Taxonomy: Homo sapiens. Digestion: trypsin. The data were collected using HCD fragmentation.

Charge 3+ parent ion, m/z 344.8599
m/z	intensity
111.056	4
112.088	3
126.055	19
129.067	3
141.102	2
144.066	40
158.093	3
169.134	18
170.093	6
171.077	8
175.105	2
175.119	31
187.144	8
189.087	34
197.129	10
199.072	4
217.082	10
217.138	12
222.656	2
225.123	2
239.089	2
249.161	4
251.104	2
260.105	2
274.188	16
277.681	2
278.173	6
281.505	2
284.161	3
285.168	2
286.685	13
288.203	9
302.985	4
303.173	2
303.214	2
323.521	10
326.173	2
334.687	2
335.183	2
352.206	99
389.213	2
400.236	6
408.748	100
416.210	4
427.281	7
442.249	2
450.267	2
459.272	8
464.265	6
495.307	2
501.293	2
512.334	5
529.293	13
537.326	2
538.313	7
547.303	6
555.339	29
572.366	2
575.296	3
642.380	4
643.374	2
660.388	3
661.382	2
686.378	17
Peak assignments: 112.088 = imm(R-NH3), 158.093 = y1-NH3, 175.119 = y1, 189.087 = a2, 199.072 = b2-H2O, 217.082 = b2, 222.656 = y3 2+, 260.105 = int MQ, 278.173 = y4-NH3 2+, 285.168 = int QR, 286.685 = y4 2+, 288.203 = y2, 352.206 = y5 2+, 400.236 = y6-NH3 2+, 408.748 = y6 2+, 416.210 = int MQR, 427.281 = y3-NH3, 450.267 = y7-H2O 2+, 459.272 = y7 2+, 529.293 = int LMQR, 555.339 = y4-NH3, 572.366 = y4, 686.378 = y5-NH3
Ranking:
1. DTLMQRLR - 99%
Modified residues: none; Calculated mass: 1031.5546 Da; Error: +3.2 ppm; Protein: HLA class II histocompatibility antigen, DM beta chain (HLA-DMB, P28068); Residues: 84-91; Order taken from the database: none